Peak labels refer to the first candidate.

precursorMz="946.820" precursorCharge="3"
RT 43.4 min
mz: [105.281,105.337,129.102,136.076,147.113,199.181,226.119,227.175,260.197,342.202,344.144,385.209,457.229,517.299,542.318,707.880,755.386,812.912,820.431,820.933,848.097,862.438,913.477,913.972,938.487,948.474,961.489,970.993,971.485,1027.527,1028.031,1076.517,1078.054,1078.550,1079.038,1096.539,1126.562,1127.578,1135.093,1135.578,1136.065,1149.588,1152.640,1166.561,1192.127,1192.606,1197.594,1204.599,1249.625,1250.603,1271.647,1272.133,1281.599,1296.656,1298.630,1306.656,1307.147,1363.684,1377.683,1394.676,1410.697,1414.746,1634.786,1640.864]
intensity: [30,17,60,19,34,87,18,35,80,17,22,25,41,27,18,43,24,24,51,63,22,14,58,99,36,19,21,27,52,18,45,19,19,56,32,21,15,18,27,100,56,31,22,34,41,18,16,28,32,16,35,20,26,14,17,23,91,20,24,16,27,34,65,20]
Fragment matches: 961.489 y8, 1076.517 y9, 1204.599 y10, 1414.746 y12, 707.880 y12(2+), 820.431 y14(2+), 913.477 y15(2+), 970.993 y16(2+), 1027.527 y17(2+), 1078.054 y18(2+), 1135.093 y19(2+), 1306.656 y22(2+), 227.175 b2, 342.202 b3, 457.229 b4, 1296.656 b11, 1126.562 y19-NH3(2+), 199.181 a2, 344.144 int LDD, 820.933 y14(2+) isotope, 913.972 y15(2+) isotope
Interpretation: LLDDLNTIDWPQPLKDSQTNWIGR (confidence 0.99)
Molecular formula: C127H196N34O40
Calculated mass: 2837.4348 Da
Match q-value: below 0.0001
Organism: Cellulophaga lytica
Stretches of unproven order: P13-L14, S17-R24

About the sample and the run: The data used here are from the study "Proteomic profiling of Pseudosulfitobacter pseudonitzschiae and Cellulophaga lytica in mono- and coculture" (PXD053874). Species listed for the study: Cellulophaga lytica and Pseudosulfitobacter pseudonitzschiae. Experimental condition: material: cells from agar colonies; medium: RMAR agar (1.2% agar). Proteins were cut into peptides with trypsin. Fragmentation by HCD; spectra measured on Orbitrap Exploris 480.